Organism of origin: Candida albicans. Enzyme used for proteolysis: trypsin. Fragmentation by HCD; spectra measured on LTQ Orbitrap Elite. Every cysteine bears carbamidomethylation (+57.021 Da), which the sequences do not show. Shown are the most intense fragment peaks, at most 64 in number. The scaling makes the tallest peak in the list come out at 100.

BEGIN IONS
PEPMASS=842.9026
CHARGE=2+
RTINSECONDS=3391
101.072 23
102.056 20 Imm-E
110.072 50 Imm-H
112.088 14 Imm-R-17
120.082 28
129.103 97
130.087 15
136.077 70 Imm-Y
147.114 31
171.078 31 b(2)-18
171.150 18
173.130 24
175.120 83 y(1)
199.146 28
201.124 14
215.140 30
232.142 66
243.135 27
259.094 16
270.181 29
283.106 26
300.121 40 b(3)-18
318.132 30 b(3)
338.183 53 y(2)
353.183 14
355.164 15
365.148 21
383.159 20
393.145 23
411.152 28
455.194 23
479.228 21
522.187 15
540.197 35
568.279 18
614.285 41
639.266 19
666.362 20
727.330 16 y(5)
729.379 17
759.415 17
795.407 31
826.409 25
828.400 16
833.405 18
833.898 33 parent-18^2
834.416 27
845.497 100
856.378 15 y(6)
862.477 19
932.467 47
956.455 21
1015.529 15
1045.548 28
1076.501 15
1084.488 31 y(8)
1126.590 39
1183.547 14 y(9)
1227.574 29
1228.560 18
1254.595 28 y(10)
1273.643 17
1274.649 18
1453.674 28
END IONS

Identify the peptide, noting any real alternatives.
STEIAVDLEHHDYR
Reliability: 99%

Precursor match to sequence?
The m/z should be 842.8999 in theory, so the error is +3.2 ppm.

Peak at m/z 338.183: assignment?
The peak at m/z 338.183 belongs to y(2), i.e. the last 2 residues (YR), charge 1+.